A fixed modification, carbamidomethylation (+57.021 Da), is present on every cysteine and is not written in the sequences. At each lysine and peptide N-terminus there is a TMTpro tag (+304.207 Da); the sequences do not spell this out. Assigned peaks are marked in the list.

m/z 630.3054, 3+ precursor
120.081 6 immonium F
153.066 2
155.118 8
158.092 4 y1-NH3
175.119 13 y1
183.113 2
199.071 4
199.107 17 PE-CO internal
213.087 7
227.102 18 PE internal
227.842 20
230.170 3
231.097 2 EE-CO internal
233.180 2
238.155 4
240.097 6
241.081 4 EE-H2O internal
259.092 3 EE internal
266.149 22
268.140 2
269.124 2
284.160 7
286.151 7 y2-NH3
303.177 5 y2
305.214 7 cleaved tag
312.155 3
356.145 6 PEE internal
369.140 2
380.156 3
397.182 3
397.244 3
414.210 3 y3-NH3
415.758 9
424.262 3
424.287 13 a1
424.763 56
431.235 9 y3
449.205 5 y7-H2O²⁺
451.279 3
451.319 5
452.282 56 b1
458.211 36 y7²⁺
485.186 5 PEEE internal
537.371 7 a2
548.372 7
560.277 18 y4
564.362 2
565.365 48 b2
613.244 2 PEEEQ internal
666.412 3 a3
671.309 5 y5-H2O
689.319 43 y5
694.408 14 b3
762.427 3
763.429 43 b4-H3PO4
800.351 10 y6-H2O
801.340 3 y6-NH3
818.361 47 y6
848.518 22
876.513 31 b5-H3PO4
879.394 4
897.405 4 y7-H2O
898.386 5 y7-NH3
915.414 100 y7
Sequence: FLES(+79.97)LPEEEQQR, 0.99
Modified residues: phosphorylation on S4 | Calculated mass: 1887.8940 Da | Matched intensity: 73% | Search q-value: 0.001 | Protein: Nucleolar transcription factor 1 (UBTF, P17480) | Protein positions: 361-372

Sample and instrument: This sample is of Homo sapiens origin. The sample: method: TMTpro 18-plex, Orbitrap HCD MS2. Proteins were subjected to digestion with trypsin. The fragmentation method was HCD.